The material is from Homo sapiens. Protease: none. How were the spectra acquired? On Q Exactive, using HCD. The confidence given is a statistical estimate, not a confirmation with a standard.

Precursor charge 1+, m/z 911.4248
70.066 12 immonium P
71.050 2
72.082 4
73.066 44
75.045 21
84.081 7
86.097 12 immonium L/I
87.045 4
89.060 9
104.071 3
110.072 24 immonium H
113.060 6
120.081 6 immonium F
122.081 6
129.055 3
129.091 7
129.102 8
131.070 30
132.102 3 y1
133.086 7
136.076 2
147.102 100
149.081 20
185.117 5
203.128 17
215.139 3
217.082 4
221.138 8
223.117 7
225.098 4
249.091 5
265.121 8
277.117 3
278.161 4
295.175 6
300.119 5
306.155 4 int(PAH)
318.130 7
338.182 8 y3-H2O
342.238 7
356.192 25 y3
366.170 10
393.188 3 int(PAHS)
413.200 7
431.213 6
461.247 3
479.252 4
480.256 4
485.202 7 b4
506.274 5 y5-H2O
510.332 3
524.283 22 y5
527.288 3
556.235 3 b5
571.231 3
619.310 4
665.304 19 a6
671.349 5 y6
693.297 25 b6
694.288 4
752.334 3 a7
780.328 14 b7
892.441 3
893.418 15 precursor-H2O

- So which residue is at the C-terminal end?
  L/I = leucine or isoleucine.

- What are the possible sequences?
  (pyro)-QEFPAHSL
ID confidence: 99%

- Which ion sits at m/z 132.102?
  For m/z 132.102, the assignment is y1: the last residue (L), charge 1+.

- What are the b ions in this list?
  b4, b5, b6 and b7.

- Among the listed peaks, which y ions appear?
  y1, y3, y5 and y6.

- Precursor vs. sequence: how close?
  A theoretical m/z of 911.4258 puts the error at -1.1 ppm.